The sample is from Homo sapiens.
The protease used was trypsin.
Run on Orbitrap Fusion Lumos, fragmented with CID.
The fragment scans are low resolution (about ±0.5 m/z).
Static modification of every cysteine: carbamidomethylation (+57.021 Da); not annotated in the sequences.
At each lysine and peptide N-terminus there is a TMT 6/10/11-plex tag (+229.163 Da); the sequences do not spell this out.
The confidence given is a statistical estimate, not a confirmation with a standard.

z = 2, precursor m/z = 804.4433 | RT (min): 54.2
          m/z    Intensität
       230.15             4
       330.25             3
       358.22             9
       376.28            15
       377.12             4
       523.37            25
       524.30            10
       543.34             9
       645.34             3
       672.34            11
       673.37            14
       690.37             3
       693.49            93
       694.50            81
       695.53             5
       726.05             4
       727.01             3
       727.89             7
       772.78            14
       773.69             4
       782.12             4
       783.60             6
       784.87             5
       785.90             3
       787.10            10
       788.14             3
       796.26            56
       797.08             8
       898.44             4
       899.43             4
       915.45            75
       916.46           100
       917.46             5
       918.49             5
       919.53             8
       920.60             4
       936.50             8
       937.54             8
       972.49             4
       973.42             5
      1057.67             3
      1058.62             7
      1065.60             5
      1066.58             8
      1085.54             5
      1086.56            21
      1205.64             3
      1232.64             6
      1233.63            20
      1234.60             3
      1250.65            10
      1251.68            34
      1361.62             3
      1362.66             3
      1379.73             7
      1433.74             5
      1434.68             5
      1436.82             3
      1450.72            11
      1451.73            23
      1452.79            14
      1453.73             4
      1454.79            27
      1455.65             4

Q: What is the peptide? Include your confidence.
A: QGQEQDGIFK, 99%

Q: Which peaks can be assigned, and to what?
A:
- 330.25: a_1+
- 358.22: b_1+
- 376.28: y_1+
- 377.12: y_1+ iso1
- 523.37: y_2+
- 524.30: y_2+ iso1
- 543.34: b_3+
- 672.34: b_4+
- 693.49: y_4+
- 796.26: p-NH3++
- 898.44: b_6-NH3+
- 915.45: b_6+
- 919.53: y_6-NH3+
- 920.60: y_6-NH3+ iso1
- 936.50: y_6+
- 972.49: b_7+
- 1065.60: y_7+
- 1085.54: b_8+
- 1233.63: y_9-NH3+
- 1234.60: y_9-NH3+ iso1
- 1250.65: y_9+

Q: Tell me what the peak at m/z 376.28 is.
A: That's y_1+ at m/z 376.28, in other words the last residue (K), charge 1+.